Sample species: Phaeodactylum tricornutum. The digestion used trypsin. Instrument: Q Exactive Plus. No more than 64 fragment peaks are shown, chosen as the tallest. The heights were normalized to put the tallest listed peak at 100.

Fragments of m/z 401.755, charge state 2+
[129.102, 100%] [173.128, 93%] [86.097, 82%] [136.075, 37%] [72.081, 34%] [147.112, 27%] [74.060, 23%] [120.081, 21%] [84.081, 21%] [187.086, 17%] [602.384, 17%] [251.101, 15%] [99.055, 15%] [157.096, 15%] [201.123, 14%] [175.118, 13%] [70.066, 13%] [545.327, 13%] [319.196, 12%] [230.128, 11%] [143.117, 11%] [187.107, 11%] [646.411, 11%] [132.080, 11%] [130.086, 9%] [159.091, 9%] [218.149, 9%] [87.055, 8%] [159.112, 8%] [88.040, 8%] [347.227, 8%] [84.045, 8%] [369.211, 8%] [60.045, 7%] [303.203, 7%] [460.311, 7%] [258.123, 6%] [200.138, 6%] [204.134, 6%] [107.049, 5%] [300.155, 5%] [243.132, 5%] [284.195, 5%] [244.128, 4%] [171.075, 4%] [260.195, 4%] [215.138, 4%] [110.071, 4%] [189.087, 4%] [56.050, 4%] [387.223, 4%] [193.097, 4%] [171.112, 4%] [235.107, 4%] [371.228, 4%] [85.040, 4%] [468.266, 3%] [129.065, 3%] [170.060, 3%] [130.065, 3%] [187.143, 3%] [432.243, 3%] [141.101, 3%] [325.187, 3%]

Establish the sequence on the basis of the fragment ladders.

Precursor m/z 401.755, charge 2+, neutral mass 801.495 Da.

y-ion ladder, read starting at the C-terminus, from H2O plus a proton (19.018):
y1 147.112: +128.094 = K
y2 260.195: +113.083 = L/I
y3 347.227: +87.032 = S
y4 460.311: +113.084 = L/I
y6 646.411: +186.100 = tentatively S + V, order unknown
Mass difference, last y ion to MH+: 156.09 = tentatively R, or G + V, order unknown

Take a proton (1.007) as the start and read the b series from the N-terminus:
b ion 157.096: +156.089 = tentatively R, or G + V, order unknown
b ion 244.128: +87.032 = S

Across the two ladders, b 244.128 to the complement of y 460.311: 99.07 = V

These steps get as far as [gap 156.089]SVLSLK, leaving the gaps open. L = Leu or Ile.

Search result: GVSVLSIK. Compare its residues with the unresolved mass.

156.089 = GV (calculated 156.090)
Its calculated mass is 801.496 Da, and the precursor gives 801.495.

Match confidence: 0.99
Peak identities: immonium S (60.05) | immonium V (72.08) | immonium K-NH3 (84.08) | immonium L/I (86.10) | a2 (129.10) | y1-NH3 (130.09) | y1 (147.11) | b2 (157.10) | b3 (244.13) | y2 (260.20) | b4-H2O (325.19) | y3 (347.23) | internal-SVLS (387.22) | y4 (460.31) | y6 (646.41)